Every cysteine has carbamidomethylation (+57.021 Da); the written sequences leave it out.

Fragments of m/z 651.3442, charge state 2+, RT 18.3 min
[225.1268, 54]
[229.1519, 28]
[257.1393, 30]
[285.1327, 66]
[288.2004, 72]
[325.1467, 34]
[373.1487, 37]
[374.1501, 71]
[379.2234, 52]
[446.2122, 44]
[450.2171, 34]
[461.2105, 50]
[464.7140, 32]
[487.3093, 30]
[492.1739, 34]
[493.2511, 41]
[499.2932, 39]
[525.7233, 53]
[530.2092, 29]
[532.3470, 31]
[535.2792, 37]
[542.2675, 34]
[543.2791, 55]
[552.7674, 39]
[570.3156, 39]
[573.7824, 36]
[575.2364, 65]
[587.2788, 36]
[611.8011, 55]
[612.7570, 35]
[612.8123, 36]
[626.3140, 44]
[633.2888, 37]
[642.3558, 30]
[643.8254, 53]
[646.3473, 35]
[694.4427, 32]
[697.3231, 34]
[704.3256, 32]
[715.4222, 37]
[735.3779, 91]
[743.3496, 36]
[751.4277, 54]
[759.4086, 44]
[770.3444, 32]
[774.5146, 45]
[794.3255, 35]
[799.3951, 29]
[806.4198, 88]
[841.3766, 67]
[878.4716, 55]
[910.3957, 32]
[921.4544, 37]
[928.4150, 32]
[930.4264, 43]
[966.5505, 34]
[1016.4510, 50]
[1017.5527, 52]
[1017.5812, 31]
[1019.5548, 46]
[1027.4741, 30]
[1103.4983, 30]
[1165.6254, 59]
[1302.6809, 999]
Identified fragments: 532.3470 y5, 1017.5527 y9, 285.1327 b2 +HF, 770.3444 b6, 841.3766 b7 +A, 928.4150 b8 +S, 464.7140 b8^2, 1027.4741 b9 +V, 910.3957 b8-H2O, 257.1393 a2
Proposed peptide: HFEDQLASVKK [0.50]; alternatively other [0.50]
Precursor neutral mass: 1300.674 Da

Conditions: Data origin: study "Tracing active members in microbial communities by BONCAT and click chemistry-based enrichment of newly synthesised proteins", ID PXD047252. The study covers Saccharomyces cerevisiae and Escherichia coli str. K-12 substr. W3110. Sample details: extract: newly synthesised protein eluate (amino acid-blocked streptavidin beads). Proteins were subjected to digestion with trypsin. Instrument | Bruker Daltonics timsTOF series.